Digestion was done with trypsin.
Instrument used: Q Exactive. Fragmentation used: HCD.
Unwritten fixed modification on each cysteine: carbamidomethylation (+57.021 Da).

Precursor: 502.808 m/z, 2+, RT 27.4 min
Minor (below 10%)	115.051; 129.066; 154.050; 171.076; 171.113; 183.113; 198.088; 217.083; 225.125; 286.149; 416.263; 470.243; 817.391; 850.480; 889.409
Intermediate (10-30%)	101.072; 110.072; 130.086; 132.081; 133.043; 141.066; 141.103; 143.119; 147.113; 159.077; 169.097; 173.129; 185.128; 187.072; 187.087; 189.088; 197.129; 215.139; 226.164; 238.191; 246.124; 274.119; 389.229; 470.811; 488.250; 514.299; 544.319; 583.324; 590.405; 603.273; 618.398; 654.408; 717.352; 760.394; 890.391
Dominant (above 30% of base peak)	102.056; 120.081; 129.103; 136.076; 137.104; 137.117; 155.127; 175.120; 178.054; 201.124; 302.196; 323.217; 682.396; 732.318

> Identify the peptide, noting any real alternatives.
{"R(+10.01)VM(+15.99)GLVPAK(+8.01)": "99%"}

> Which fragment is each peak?
y1 (155.127), y2 (226.164), y3 (323.217), b4 (470.243), b5 (583.324), b6 (682.396), b8 (850.480), y1-H2O (137.117), b6-CH4SO (618.398), a2 (238.191)